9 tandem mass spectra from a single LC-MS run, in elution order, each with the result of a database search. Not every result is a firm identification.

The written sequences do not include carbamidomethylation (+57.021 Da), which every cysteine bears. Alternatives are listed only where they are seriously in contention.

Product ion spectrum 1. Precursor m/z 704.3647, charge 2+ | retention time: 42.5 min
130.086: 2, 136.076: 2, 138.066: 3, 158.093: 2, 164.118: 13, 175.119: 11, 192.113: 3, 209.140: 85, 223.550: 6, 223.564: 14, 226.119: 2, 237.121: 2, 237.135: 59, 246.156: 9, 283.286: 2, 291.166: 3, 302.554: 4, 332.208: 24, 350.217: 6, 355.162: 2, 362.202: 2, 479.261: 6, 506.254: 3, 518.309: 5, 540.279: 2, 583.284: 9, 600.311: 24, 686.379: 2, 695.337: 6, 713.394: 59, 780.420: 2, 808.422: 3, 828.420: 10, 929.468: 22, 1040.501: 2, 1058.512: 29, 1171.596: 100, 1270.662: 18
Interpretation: unassigned

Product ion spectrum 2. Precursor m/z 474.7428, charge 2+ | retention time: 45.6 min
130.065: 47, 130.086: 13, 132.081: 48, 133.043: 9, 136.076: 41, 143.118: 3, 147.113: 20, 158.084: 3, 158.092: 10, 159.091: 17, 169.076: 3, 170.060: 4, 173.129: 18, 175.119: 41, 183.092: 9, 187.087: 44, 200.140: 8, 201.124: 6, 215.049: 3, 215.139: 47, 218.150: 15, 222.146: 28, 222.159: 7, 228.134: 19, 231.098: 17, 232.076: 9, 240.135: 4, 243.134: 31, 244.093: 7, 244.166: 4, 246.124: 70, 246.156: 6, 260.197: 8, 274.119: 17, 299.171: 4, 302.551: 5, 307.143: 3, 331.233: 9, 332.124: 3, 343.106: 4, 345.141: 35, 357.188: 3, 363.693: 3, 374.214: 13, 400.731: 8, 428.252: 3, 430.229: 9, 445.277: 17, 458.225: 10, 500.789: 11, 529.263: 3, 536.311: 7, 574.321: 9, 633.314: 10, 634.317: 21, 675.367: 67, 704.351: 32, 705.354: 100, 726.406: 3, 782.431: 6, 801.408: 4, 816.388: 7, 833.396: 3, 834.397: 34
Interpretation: SWTENLAK
P(correct): 95%
PTMs: none
Error: -0.2 ppm
Protein match: Carbamoyl-phosphate synthase large chain (KK1_014037, A0A151SV23)
Residues: 813-820
Peak assignments:
a2+ 246.12
y6+ 675.37
TEN internal 345.14
y1+ 147.11
y4+ 445.28
imm. W 159.09
b2+ 274.12
y2+ 218.15
y1-NH3+ 130.09
TENL internal 458.23
y5+ 574.32
y3+ 331.23
y2-H2O+ 200.14
y2-NH3+ 201.12
NLA internal 299.17
y4-NH3+ 428.25

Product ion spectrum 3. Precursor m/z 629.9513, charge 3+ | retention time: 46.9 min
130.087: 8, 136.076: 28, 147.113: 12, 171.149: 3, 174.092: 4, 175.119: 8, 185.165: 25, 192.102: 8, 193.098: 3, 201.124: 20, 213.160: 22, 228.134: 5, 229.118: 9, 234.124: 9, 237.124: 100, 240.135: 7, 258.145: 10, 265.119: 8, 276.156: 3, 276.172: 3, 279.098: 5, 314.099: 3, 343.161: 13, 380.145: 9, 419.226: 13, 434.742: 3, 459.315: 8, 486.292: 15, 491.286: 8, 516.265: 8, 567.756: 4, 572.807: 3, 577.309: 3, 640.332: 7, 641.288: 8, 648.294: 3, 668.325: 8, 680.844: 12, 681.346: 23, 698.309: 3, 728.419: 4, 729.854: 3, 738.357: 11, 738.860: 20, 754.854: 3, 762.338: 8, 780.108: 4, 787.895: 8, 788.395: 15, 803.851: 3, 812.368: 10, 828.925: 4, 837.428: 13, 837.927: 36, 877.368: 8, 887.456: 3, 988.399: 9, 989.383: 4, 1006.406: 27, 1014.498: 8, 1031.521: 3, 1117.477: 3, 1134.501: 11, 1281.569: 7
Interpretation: no confident match

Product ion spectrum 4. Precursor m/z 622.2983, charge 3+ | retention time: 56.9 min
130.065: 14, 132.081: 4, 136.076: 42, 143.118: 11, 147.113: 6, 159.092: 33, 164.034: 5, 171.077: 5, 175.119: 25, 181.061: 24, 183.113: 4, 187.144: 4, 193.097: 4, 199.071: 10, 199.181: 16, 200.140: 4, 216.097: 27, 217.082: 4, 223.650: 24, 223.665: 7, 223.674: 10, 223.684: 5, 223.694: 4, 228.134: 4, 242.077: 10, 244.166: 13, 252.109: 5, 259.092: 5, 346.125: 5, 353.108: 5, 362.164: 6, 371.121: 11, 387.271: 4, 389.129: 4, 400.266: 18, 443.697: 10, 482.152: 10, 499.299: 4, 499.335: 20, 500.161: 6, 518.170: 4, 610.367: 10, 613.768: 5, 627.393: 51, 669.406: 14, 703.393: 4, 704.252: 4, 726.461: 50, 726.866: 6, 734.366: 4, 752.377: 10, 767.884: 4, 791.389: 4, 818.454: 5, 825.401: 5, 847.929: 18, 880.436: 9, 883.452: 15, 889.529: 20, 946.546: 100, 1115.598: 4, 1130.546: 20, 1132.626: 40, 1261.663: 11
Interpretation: no peptide assigned

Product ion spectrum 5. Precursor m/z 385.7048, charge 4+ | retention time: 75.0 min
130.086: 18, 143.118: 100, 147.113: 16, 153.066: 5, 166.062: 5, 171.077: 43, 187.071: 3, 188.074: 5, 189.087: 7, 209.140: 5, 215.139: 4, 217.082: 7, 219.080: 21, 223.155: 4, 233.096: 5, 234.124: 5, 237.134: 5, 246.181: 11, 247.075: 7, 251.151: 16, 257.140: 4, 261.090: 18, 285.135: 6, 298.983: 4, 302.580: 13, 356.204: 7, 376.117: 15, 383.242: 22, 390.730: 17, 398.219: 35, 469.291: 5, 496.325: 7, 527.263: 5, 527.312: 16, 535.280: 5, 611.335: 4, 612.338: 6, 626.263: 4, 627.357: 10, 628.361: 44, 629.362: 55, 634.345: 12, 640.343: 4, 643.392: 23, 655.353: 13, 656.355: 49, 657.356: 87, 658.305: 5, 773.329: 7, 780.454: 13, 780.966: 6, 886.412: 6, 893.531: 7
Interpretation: GITDMEIHFIHVK
P(correct): 98%
PTMs: none
Error: -0.9 ppm
Protein match: Chalcone-flavonone isomerase family protein (KK1_024325, A0A151SGB9)
Residues: 26-38
Peak assignments:
a2+ 143.12
IHF internal 398.22
y5+ 643.39
y3+ 383.24
y1-NH3+ 130.09
y6++ 390.73
y1+ 147.11
DME internal 376.12
y6+ 780.45
y2+ 246.18
y4+ 496.33
y7+ 893.53
EIHF internal 527.26
HFIH internal 535.28
y5+++ 215.14

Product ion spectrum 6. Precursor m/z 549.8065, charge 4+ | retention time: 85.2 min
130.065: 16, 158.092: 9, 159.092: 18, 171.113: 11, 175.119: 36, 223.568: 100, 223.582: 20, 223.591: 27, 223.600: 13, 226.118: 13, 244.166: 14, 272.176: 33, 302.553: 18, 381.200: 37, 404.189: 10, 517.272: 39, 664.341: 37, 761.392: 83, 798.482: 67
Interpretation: IKLEDGAEIKPQIPFLNDR
P(correct): 90%
PTMs: none
Error: +0.9 ppm
Protein match: Tripeptidyl-peptidase 2 (KK1_007482, A0A151U676)
Residues: 872-890
Peak assignments:
y6+ 761.39
y4+ 517.27
y6++ 381.20
y5+ 664.34
y1+ 175.12
PQ internal 226.12
y3+ 404.19
y1-NH3+ 158.09

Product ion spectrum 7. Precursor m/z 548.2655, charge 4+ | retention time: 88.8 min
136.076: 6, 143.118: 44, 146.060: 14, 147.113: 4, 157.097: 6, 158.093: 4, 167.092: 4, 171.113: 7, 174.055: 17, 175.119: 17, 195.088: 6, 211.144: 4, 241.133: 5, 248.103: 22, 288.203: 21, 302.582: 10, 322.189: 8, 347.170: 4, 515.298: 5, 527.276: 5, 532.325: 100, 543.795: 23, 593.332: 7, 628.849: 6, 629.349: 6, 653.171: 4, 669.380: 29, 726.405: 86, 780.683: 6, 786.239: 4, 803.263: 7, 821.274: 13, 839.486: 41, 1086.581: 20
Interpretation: not identified

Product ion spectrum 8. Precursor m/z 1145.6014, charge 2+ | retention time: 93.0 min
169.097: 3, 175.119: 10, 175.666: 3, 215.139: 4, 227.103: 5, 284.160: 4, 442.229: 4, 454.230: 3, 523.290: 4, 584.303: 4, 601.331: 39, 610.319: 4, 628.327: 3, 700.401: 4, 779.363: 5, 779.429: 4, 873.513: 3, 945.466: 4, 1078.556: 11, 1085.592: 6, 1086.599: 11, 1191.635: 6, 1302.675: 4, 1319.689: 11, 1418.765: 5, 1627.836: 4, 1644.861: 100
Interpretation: AFGIKENENIVRICTEQLR
P(correct): 40%
Peak assignments:
b14+ 1644.86
y1+ 175.12
b14-NH3+ 1627.84

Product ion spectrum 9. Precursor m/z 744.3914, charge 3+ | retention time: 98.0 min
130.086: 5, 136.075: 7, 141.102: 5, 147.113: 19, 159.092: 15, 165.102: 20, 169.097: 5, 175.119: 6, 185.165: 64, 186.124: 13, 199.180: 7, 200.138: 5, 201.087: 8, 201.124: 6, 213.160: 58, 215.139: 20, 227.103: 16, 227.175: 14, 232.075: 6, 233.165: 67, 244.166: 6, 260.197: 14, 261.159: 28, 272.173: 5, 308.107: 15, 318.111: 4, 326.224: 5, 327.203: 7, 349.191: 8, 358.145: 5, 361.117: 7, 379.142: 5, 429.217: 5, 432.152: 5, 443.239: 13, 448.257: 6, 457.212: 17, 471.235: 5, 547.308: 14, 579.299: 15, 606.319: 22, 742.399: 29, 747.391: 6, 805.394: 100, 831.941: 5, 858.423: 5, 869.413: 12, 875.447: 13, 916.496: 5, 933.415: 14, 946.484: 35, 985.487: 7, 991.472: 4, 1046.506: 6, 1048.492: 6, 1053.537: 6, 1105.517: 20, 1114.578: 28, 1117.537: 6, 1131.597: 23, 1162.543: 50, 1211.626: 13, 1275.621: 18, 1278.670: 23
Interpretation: unassigned

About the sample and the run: Sample source (organism): Cajanus cajan. Recorded for this sample: material: leaf. Proteins were digested with trypsin. Acquisition instrument: Q Exactive HF.